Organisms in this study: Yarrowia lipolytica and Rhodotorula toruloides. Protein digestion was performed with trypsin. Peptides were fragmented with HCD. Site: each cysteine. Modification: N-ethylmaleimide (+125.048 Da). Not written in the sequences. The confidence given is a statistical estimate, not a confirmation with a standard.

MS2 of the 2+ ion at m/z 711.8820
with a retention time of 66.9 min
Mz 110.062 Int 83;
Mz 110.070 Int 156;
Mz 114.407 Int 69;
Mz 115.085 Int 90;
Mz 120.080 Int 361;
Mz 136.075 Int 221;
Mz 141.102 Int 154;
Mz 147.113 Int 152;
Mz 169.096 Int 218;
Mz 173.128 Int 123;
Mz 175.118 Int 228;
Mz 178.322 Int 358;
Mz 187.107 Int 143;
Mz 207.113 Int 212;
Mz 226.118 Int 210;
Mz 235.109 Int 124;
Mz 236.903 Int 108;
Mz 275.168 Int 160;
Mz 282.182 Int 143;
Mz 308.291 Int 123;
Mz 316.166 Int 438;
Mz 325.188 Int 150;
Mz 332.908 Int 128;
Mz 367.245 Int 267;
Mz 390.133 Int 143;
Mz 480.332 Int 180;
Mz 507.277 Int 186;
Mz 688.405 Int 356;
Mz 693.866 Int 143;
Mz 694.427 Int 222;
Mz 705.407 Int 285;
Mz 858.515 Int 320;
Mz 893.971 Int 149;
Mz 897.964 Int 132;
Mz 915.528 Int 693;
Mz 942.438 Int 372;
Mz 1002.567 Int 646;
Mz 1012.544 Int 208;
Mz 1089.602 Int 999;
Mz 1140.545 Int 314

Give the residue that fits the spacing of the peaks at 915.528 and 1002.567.
The gap is 87.039, which matches serine (S), residue mass 87.032.

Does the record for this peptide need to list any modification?
Modifications to report: none.

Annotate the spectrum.
- y1 +K, 147.113
- y3 +GA, 275.168
- y8, 688.405
- y10 +GL, 858.515
- y11 +G, 915.528
- y12 +S, 1002.567
- y13 +S, 1089.602
- b2 +FS, 235.109
- b3-H2O, 316.166
- a2, 207.113
- Imm-F, 120.080

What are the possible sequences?
FSVSSGGLASALAGAK
ID confidence: very strong

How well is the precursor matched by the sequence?
The calculated m/z comes out at 711.8830, for an error of -1.4 ppm.

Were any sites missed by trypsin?
It has none.

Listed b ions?
b2.